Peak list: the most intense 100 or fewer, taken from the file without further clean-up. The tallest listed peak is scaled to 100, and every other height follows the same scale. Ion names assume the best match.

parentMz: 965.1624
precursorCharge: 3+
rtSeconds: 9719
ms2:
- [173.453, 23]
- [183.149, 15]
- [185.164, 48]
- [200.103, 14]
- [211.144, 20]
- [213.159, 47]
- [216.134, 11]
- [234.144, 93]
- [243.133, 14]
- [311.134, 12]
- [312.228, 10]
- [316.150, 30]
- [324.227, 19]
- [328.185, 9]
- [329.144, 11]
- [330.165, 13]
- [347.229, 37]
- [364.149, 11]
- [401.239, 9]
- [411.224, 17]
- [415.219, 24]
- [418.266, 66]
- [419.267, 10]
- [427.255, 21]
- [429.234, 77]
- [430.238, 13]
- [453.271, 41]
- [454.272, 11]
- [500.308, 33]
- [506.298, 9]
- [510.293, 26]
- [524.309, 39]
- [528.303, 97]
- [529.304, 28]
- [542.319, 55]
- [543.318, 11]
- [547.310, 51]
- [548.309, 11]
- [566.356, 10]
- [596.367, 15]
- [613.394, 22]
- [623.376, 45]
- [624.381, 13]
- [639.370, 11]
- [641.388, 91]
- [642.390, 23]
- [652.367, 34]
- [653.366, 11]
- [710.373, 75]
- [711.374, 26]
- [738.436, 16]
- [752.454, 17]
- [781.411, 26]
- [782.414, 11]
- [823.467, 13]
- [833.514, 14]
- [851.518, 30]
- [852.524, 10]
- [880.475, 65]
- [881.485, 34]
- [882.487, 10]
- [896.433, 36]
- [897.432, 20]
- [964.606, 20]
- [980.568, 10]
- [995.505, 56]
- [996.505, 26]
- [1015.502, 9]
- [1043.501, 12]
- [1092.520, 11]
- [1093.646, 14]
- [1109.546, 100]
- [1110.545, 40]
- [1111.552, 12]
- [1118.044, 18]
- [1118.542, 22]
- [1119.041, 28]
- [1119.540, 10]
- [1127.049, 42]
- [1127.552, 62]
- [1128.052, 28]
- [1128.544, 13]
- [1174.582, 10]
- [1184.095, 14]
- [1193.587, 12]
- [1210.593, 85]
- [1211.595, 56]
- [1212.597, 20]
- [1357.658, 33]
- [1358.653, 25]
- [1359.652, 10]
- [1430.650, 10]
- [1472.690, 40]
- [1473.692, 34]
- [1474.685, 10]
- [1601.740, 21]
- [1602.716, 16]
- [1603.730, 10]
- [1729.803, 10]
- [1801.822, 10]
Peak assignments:
ion	m/z
y2 +SK	234.144
y3 +I	347.229
y4 +A	418.266
y5 +E	547.310
y6 +Y	710.373
y8 +GL	880.475
y9 +D	995.505
y10 +N	1109.546
y11 +T	1210.593
y12 +F	1357.658
y13 +D	1472.690
y14 +E	1601.740
y15 +Q	1729.803
y20 2+	1127.049
b2 +VL	213.159
b4 +TD	429.234
b5 +V	528.303
b6 +L	641.388
b7 +P	738.436
b8 +I	851.518
b10 +LE	1093.646
y2-H2O	216.134
y4-NH3	401.239
y10-NH3	1092.520
y20-H2O 2+	1118.044
y21-H2O 2+	1174.582
b4-H2O	411.224
b5-H2O	510.293
b6-H2O	623.376
b8-H2O	833.514
a2	185.164
a5	500.308
a6	613.394
int(LP-CO)	183.149
int(AQ)	200.103
int(LP)	211.144
int(LE)	243.133
int(EAQ-H2O)	311.134
int(TDV)	316.150
int(LPI)	324.227
int(DVL)	328.185
int(EAQ)	329.144
int(LTD)	330.165
int(DFT)	364.149
int(ILEA)	427.255
int(PILE)	453.271
int(PILEA)	524.309
int(PILEAQ)	652.367
y4 13C	419.267
b4 13C	430.238
int(PILE) 13C	454.272
b5 13C	529.304
y5 13C	548.309
b6-H2O 13C	624.381
b6 13C	642.390
int(PILEAQ) 13C	653.366
y6 13C	711.374
b8 13C	852.524
y8 13C	881.485
y8 13C2	882.487
y9 13C	996.505
y10 13C	1110.545
y10 13C2	1111.552
y20-H2O 2+ 13C	1118.542
y20-H2O 2+ 13C2	1119.041
y20-H2O 2+ 13C3	1119.540
y20 2+ 13C	1127.552
y20 2+ 13C2	1128.052
y20 2+ 13C3	1128.544
y11 13C	1211.595
y11 13C2	1212.597
y12 13C	1358.653
y12 13C2	1359.652
y13 13C	1473.692
y13 13C2	1474.685
First choice: VLTDVLPILEAQEDFTNDGLYEAISK
Match probability: 99%
Molecular formula: C130H205N29O45
Calculated monoisotopic mass: 2892.4644 Da
Intensity explained: 85%
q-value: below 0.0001
Protein match: Glutamate--tRNA ligase (gltX, C0CZS3)
Organism: [Clostridium] asparagiforme
Order not fixed by the main ion series: V1-L2, T3-D4, L9-E10, G19-L20, S25-K26

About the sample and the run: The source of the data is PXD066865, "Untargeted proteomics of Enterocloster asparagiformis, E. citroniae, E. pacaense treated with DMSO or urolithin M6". Recorded for this sample: material: cell lysate; treatment: vehicle (DMSO); time: 4 h. Digestion: trypsin. The spectra were recorded on Orbitrap Fusion.